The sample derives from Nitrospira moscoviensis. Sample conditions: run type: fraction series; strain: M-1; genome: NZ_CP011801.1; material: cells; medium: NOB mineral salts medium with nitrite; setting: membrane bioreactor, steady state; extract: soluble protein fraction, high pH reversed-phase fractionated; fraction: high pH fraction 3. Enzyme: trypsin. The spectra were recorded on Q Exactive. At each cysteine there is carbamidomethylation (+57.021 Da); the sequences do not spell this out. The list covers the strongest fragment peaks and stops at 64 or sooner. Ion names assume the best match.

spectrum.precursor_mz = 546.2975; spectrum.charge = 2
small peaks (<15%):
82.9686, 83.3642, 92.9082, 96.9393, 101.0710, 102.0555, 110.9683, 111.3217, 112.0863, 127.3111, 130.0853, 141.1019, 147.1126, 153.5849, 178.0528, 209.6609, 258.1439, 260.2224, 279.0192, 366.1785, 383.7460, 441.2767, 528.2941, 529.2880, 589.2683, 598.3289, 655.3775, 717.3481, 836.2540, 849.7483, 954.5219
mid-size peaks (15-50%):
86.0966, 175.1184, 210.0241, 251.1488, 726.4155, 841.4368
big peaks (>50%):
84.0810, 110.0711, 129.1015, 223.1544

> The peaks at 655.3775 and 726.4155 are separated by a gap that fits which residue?
Difference 71.0380, in line with alanine (A) (residue mass 71.0371).

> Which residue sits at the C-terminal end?
Lysine, symbol K.

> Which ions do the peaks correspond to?
- 147.1126: y1
- 655.3775: y6
- 726.4155: y7
- 841.4368: y8
- 954.5219: y9
- 251.1488: b2
- 366.1785: b3
- 129.1015: y1-H2O
- 130.0853: y1-NH3
- 223.1544: a2
- 84.0810: immonium K-NH3
- 86.0966: immonium L/I
- 110.0711: immonium H
- 112.0863: immonium R-NH3

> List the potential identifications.
HIDAPTRPGK
Confidence: 0.99
Not ruled out: n/a

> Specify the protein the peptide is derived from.
Putative Oligoendopeptidase F (NITMOv2_3603, A0A0K2GGB6), residues 354 to 363.

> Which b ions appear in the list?
b2 and b3.

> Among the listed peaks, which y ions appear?
y1, y6, y7, y8 and y9.